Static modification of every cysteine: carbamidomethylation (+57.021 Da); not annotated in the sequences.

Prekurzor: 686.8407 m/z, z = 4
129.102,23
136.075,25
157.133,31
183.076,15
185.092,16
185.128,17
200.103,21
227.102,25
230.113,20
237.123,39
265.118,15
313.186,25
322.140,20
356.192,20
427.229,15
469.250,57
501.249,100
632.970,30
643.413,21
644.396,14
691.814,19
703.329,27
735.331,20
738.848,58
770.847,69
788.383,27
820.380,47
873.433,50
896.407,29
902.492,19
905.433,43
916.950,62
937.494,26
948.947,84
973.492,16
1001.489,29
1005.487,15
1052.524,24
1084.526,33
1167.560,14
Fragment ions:
501.249: y9++
948.947: y18++
770.847: y14++
916.950: y18-CH4SO++
738.848: y14-CH4SO++
469.250: y5-H2O+
873.433: y17-CH4SO++
820.380: y15++
905.433: y17++
237.123: internal TY-CO
1084.526: y21++
157.133: a2+
632.970: y18+++
1001.489: y9+
788.383: y15-CH4SO++
703.329: y13-CH4SO++
937.494: y9-CH4SO+
136.075: imm Y
313.186: b3+
1052.524: y10-CH4SO+
200.103: internal AQ
230.113: internal QT
322.140: internal TYG
735.331: y13++
691.814: y12++
185.128: b2+
973.492: y19-CH4SO++
265.118: internal TY
1005.487: y19++
Best match: LAQTYGTLSGLVASHEDPNRM[Oxidation]TGGPR (prob. 90%)
PTMs: oxidation on M21
Monoisotopic mass: 2743.3348 Da
Bond coverage: 11 of 25
Protein: EMILIN-3 (EMILIN3, Q9NT22)
Protein positions: 193-218
Species: Homo sapiens

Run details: Sampled organism(s): Homo sapiens. Sample details: clinical group: histologically normal; time: fetal; material: testis; extract: basic reversed-phase peptide fractionation; method: basic reversed-phase fractionation, LTQ Orbitrap Elite; fraction: 23. Digestion: trypsin. Peptide fragmentation: HCD.